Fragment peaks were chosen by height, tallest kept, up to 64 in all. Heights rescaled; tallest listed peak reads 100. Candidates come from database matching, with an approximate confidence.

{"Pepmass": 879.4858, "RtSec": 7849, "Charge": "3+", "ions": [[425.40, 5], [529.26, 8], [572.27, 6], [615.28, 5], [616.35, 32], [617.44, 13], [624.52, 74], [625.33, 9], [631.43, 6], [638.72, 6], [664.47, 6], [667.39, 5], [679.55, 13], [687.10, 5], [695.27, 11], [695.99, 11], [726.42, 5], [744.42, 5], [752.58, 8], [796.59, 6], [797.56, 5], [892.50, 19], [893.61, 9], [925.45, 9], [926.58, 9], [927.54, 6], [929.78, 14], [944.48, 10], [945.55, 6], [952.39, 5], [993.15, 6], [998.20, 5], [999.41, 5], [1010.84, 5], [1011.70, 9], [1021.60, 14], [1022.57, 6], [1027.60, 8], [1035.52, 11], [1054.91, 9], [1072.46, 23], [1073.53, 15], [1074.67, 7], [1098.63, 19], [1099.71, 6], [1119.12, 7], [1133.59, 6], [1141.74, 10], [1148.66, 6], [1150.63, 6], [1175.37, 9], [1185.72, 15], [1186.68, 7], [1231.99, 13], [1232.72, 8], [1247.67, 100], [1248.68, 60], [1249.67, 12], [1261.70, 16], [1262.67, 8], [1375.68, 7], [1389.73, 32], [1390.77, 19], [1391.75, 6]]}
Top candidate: ILKPVLDFTAYQPEELYSQILR
Assignment confidence: firm
Formula: C124H194N28O35 | Bond coverage: 14 of 21 | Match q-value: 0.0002 | Observed mass: 2635.436 Da | Residues the ladder does not order: I1-K3, P4-L6, D7-F8, L16-Y17, Q19-I20
Peak identities: 529.26 y4 | 616.35 y5 | 617.44 y5 iso1 | 624.52 y10++ | 631.43 b11++ | 664.47 b6 | 679.55 y11-H2O++ | 695.27 b12++ | 892.50 y7 | 893.61 y7 iso1 | 926.58 b8 | 927.54 b8 iso1 | 929.78 b16++ or y15++ | 1021.60 y8 | 1022.57 y8 iso1 | 1027.60 b9 | 1054.91 b18++ | 1098.63 b10 | 1099.71 b10 iso1 | 1133.59 y9-NH3 | 1141.74 y19++ | 1150.63 y9 | 1175.37 b20++ | 1231.99 b21++ | 1247.67 y10 | 1248.68 y10 iso1 | 1261.70 b11 | 1262.67 b11 iso1 | 1375.68 y11 | 1389.73 b12 | 1390.77 b12 iso1

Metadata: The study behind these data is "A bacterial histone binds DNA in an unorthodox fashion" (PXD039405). The study tests whether the histone-fold protein Bd0055 is an abundant chromatin component in the predatory bacterium Bdellovibrio bacteriovorus. Label-free proteomics was done on whole cell extracts of attack-phase cells and on sucrose-gradient fractions (soluble top fraction versus nucleoid fraction) to measure protein abundance and nucleoid enrichment. This deposit holds whole cell extract runs and top-fraction runs, each in duplicate. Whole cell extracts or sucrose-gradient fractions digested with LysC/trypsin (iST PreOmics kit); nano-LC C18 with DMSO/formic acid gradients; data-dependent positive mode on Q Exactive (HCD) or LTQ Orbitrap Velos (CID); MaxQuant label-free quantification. Sample conditions: organism: Bdellovibrio bacteriovorus; material: cells; extract: sucrose gradient top fraction (soluble cytosolic proteins); method: LTQ Orbitrap Velos, CID, 120 min stepped gradient. Proteolysis: trypsin. The fragments were produced by CID. Fragments were measured at unit resolution, so match them within 0.5 m/z.